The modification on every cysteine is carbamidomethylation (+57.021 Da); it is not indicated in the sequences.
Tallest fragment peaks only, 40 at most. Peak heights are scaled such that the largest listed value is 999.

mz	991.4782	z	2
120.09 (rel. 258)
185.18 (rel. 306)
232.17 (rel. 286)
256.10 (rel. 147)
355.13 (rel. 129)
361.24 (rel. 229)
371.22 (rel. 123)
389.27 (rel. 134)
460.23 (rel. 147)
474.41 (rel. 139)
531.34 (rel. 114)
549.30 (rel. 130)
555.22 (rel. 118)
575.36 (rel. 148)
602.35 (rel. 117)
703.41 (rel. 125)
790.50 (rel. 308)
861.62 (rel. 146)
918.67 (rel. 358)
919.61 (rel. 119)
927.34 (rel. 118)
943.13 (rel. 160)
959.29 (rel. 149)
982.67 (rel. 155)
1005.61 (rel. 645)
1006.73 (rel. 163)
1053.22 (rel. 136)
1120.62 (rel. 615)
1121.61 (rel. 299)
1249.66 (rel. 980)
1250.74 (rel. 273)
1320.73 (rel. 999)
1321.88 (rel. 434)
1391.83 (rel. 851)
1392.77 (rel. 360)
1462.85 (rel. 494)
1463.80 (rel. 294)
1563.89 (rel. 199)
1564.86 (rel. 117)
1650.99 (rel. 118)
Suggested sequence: IAFSTAAAEDSGASQTLEGR
Estimated confidence: 0.99
PTMs: none; Formula: C82H132N24O33; Calculated monoisotopic mass: 1980.9389 Da; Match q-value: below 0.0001; From protein: ATP synthase F1, delta subunit protein (TGME49_284540, A0A125YKG0); Protein's organism: Toxoplasma gondii; Stretches of unproven order: I1-A2, G19-R20
Fragment annotation: 120.09 = immonium F; 185.18 = b(2); 232.17 = y(2); 361.24 = y(3); 474.41 = y(4); 575.36 = y(5); 703.41 = y(6); 790.50 = y(7); 861.62 = y(8); 918.67 = y(9); 919.61 = y(9) isotope; 982.67 = precursor-H2O^2; 1005.61 = y(10); 1006.73 = y(10) isotope; 1120.62 = y(11); 1121.61 = b(12); 1249.66 = y(12); 1250.74 = y(12) isotope; 1320.73 = y(13); 1321.88 = y(13) isotope; 1391.83 = y(14); 1392.77 = y(14) isotope; 1462.85 = y(15); 1463.80 = y(15) isotope; 1563.89 = y(16); 1564.86 = y(16) isotope; 1650.99 = y(17)

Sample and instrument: Taxon: Toxoplasma gondii. Proteins were subjected to digestion with trypsin. Recorded on Orbitrap Eclipse. The fragment scans are low resolution (about ±0.5 m/z).